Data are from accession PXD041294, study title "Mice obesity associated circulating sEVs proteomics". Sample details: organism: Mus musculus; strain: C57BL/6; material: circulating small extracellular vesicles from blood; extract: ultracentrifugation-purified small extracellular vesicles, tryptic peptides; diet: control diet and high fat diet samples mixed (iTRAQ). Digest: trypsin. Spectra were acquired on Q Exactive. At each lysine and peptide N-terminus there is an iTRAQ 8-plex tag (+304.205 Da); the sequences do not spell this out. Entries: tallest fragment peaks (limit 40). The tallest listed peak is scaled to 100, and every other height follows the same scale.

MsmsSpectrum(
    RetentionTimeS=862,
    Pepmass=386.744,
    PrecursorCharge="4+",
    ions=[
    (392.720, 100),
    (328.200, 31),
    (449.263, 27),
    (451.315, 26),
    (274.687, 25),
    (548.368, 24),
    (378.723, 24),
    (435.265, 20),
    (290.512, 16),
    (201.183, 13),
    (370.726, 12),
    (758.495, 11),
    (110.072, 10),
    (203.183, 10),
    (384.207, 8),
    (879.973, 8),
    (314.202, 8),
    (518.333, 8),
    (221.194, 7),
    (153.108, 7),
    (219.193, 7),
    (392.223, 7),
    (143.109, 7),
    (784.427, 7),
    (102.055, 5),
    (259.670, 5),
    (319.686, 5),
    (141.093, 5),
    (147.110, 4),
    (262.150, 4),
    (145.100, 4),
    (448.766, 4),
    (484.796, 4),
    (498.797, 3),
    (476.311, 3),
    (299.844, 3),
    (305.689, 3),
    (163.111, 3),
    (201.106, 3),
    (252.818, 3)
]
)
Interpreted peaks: 451.315 is y1+ +K, 548.368 is y2+ +P, 274.687 is y2++, 518.333 is b2+ +GR, 259.670 is b2++, 328.200 is b3++ +H, 784.427 is b4+ +E, 392.720 is b4++, 262.150 is b4+++, 449.263 is b5++ +I, 299.844 is b5+++, 498.797 is b6++ +V, 319.686 is b3-NH3++, 384.207 is b4-NH3++, 102.055 is E immonium, 110.072 is H immonium
Best candidate: GRHEIVPK, probability 99%
Formula: C55[13C]14H118N20[15N]2O17
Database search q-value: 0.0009
Measured neutral mass: 1542.947 Da
Order not fixed by the main ion series: G1-R2